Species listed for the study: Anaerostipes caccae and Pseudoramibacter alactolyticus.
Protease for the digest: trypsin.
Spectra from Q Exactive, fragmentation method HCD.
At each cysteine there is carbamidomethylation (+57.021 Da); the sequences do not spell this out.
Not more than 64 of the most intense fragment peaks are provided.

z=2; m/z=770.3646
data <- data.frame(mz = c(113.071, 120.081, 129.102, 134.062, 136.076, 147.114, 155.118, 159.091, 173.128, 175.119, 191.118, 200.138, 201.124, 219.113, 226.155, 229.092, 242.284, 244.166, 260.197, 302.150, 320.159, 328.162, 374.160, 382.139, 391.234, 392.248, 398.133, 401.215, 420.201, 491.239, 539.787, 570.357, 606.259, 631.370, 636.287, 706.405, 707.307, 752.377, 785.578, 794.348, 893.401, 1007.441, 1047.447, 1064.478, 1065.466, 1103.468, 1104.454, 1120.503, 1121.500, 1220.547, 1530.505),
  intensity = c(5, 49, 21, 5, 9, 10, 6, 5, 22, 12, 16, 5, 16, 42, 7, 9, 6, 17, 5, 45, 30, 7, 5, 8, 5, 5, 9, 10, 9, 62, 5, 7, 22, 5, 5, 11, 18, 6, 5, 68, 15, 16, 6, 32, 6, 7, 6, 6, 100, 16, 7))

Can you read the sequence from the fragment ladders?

Precursor m/z = 770.3646, charge = 2+, neutral mass = 1538.715 Da.

Take water plus a proton (19.018) as the start and read the y series from the C-terminus:
y1 175.119: +156.101 = R
y? 420.201: +245.082 = a gap that may be M + N (this step gives no order)
y? 491.239: +71.038 = A
y? 606.259: +115.020 = maybe D
y? 707.307: +101.048 = T
y? 794.348: +87.041 = S
y? 893.401: +99.053 = V
y? 1007.441: +114.040 = N
y? 1064.478: +57.037 = G
y? 1121.500: +57.022 = G
MH+ exceeds the last y ion by 418.22, corresponding to residues not identified by this step

b ions in order from the N-terminus, measured from a proton (1.007):
b2 219.113: +218.106 = a gap that may be A + F (this step gives no order)
b3 320.159: +101.046 = T

Joining the ladders at b 320.159 and y 1121.500: 99.07 = V

Together the steps give (218.106 Da)TVGGNVST(115.020 Da)A(245.082 Da)R, with each open stretch written as its mass.

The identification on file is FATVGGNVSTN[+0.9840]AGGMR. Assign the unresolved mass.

218.106 Da is FA, whose residues add up to 218.106.
115.020 Da is N[+0.9840], whose residues add up to 115.027.
245.082 Da is GGM, whose residues add up to 245.083.
The whole peptide comes to 1538.715 Da, against 1538.715 measured.

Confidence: confident, 99%
Fragment assignments: 120.081: immonium F | 173.128: internal TV-CO | 175.119: y1 | 191.118: a2 | 201.124: internal TV | 219.113: b2 | 229.092: internal GGN | 302.150: b3-H2O | 320.159: b3 | 328.162: internal VGGN | 401.215: b4-H2O | 420.201: y4 | 491.239: y5 | 606.259: y6 | 707.307: y7 | 794.348: y8 | 893.401: y9 | 1007.441: y10 | 1047.447: y11-NH3 | 1064.478: y11 | 1103.468: y12-H2O | 1104.454: y12-NH3 | 1121.500: y12 | 1220.547: y13